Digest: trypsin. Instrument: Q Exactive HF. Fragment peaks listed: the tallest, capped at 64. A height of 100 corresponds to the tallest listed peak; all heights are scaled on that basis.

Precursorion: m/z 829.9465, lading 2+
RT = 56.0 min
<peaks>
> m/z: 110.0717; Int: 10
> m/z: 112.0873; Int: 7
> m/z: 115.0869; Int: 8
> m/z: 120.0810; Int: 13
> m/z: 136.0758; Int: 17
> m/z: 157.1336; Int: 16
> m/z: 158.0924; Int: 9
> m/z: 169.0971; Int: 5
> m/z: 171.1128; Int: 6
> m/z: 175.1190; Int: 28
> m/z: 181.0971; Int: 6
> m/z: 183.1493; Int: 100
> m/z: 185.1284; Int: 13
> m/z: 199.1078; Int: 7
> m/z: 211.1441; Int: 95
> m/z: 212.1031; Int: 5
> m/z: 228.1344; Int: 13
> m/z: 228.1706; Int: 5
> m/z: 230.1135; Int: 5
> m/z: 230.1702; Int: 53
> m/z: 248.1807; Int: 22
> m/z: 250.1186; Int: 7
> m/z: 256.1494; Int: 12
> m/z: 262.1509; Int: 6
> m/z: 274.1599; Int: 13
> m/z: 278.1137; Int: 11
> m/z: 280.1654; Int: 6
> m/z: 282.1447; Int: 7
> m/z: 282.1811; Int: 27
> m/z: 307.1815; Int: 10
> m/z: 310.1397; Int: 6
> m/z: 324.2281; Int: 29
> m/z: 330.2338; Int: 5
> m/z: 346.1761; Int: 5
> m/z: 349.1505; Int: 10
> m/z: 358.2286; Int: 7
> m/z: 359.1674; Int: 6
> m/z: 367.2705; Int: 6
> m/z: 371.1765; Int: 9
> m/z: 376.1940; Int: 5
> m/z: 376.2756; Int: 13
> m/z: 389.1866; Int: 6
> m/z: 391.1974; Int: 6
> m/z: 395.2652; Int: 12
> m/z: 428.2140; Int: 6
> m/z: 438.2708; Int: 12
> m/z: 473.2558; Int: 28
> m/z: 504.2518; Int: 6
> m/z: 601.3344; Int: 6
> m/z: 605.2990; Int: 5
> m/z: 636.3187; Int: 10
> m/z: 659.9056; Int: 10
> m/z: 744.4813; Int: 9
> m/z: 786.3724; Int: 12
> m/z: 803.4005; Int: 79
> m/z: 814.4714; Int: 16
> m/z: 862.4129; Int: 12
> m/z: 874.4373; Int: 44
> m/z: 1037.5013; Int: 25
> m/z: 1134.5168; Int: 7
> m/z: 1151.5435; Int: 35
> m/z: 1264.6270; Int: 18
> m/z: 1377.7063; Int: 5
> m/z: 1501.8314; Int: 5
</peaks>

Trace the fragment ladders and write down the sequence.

In neutral form, the 2+ precursor at m/z 829.9465 has a mass of 1657.878 Da.

y ladder, read from the C-terminal end, beginning with water plus a proton (19.018):
y1 175.1190: +156.1012 = R
y2 262.1509: +87.0319 = S
y3 376.1940: +114.0431 = N
y4 504.2518: +128.0578 = Q
y5 605.2990: +101.0472 = T
y7 803.4005: +198.1015 = a gap that fits P + T (order open)
y8 874.4373: +71.0368 = A
y9 1037.5013: +163.0640 = Y
y10 1151.5435: +114.0422 = N
y11 1264.6270: +113.0835 = L/I
y12 1377.7063: +113.0793 = L/I
Delta mass, final y ion to intact peptide (MH+): 281.18 = a gap, not read here

In the b series, reading runs from the N-terminus and begins at a proton (1.007):
b2 185.1284: +184.1211 = a gap that fits A + L/I (order open)
b3 282.1811: +97.0527 = P
b4 395.2652: +113.0841 = L/I

Sequence with mass gaps: [184.1211]PLLNYA[198.1015]TQNSR. Read L as L or I.

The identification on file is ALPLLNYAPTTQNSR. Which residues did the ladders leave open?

The gap of 184.1211 is AL, calculated 184.121.
The gap of 198.1015 is PT, calculated 198.100.
Whole peptide: calculated 1657.879 Da, measured 1657.878.

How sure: 99%
Fragment matches: 112.0873 is immonium R-NH3, 136.0758 is immonium Y, 157.1336 is a2, 158.0924 is y1-NH3, 175.1190 is y1, 185.1284 is b2, 262.1509 is y2, 282.1811 is b3, 324.2281 is internal LPL, 349.1505 is internal NYA, 359.1674 is y3-NH3, 367.2705 is a4, 376.1940 is y3, 391.1974 is internal LNY, 395.2652 is b4, 428.2140 is internal PTTQ, 438.2708 is internal PLLN, 504.2518 is y4, 601.3344 is internal PLLNY, 605.2990 is y5, 786.3724 is y7-NH3, 803.4005 is y7, 874.4373 is y8, 1037.5013 is y9, 1134.5168 is y10-NH3, 1151.5435 is y10, 1264.6270 is y11, 1377.7063 is y12